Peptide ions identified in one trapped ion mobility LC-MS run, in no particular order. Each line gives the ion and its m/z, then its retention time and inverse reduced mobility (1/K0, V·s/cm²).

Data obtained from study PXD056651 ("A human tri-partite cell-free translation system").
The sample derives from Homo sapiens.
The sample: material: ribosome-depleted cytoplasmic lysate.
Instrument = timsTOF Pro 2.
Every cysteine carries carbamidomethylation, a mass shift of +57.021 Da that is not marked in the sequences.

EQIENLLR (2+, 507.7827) RT 56.9 min; 1/K0 = 0.855
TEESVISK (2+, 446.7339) RT 17.1 min; 1/K0 = 0.767
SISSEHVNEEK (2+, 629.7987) RT 10.6 min; 1/K0 = 0.915
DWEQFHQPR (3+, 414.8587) RT 39.2 min; 1/K0 = 0.702
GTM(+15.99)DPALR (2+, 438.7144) RT 17.3 min; 1/K0 = 0.762
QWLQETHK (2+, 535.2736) RT 20.9 min; 1/K0 = 0.857
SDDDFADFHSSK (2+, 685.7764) RT 34.1 min; 1/K0 = 0.958
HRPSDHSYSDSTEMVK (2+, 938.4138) RT 14.6 min; 1/K0 = 1.083
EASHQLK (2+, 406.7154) RT 5.0 min; 1/K0 = 0.749
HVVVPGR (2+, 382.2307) RT 14.6 min; 1/K0 = 0.804
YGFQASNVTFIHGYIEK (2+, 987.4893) RT 75.4 min; 1/K0 = 1.188
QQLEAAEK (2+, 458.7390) RT 12.1 min; 1/K0 = 0.805
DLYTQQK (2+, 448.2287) RT 17.9 min; 1/K0 = 0.791
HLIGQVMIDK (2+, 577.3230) RT 47.0 min; 1/K0 = 0.890
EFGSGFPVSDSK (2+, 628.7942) RT 54.3 min; 1/K0 = 0.915
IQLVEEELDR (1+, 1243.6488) RT 60.2 min; 1/K0 = 1.544
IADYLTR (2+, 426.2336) RT 37.9 min; 1/K0 = 0.770
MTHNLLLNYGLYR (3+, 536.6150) RT 71.5 min; 1/K0 = 0.803
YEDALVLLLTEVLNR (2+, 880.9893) RT 106.2 min; 1/K0 = 1.112
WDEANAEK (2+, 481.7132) RT 15.7 min; 1/K0 = 0.807
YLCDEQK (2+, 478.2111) RT 13.7 min; 1/K0 = 0.810
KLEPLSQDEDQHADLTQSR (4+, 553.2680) RT 36.3 min; 1/K0 = 0.858
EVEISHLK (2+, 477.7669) RT 25.5 min; 1/K0 = 0.817
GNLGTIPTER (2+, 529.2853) RT 37.3 min; 1/K0 = 0.843
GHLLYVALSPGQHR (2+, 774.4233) RT 48.7 min; 1/K0 = 1.066